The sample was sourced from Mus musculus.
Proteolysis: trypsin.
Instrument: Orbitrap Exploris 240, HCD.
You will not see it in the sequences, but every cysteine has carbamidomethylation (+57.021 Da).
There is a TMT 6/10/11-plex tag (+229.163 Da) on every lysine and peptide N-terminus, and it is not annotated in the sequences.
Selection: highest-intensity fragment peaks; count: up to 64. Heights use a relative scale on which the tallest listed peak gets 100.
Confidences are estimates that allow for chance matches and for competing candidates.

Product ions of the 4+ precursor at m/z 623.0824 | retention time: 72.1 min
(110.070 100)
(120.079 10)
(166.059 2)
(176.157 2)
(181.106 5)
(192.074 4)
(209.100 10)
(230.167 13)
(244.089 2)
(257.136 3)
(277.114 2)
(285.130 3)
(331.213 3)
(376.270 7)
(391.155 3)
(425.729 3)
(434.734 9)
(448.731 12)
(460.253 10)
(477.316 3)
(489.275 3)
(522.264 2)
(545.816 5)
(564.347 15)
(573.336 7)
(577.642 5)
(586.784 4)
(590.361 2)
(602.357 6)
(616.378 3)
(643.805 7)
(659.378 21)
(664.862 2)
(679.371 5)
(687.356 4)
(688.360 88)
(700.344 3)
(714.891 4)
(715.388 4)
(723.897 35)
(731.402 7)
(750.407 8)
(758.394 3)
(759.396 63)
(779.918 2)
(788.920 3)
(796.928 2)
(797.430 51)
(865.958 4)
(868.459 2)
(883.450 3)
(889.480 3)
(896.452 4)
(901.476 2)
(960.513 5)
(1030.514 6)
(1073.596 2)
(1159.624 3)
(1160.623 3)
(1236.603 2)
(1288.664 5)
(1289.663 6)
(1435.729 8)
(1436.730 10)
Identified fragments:
m/z 376.27: y1 +K
m/z 477.32: y2 +T
m/z 564.35: y3 +S
m/z 679.37: y4 +D
m/z 750.41: y5 +A
m/z 489.28: y7 2+ +AR
m/z 545.82: y8 2+ +L
m/z 602.36: y9 2+ +L
m/z 659.38: y10 2+ +N
m/z 723.90: y11 2+ +E
m/z 797.43: y12 2+ +F
m/z 865.96: y13 2+ +H
m/z 577.64: y13 3+
m/z 901.48: y14 2+ +A
m/z 331.21: b1 +T
m/z 460.25: b2 +E
m/z 573.34: b3 +L
m/z 688.36: b4 +D
m/z 759.40: b5 +A
m/z 896.45: b6 +H
m/z 448.73: b6 2+
m/z 522.26: b7 2+ +F
m/z 586.78: b8 2+ +E
m/z 643.81: b9 2+ +N
m/z 700.34: b10 2+ +L
m/z 889.48: y6-NH3
m/z 960.51: y7-NH3
m/z 1073.60: y8-NH3
m/z 714.89: y11-H2O 2+
m/z 715.39: y11-NH3 2+
m/z 788.92: y12-NH3 2+
m/z 731.40: a5
m/z 868.46: a6
m/z 181.11: internal AH-CO
m/z 209.10: internal AH
m/z 244.09: internal EN
m/z 257.14: internal HF-CO
m/z 277.11: internal FE
m/z 285.13: internal HF
m/z 391.16: internal FEN
m/z 110.07: Imm-H
m/z 120.08: Imm-F
m/z 230.17: intact tag
Match: TELDAHFENLLARADSTK
Confidence: 0.99
Alternatives: none close
Mods: only the fixed ones; Mass error: -12.9 ppm; Intensity explained: 87%; Protein's organism: Mus musculus; Observed mass: 2488.300 Da; Order not shown by the fragments: A12-R13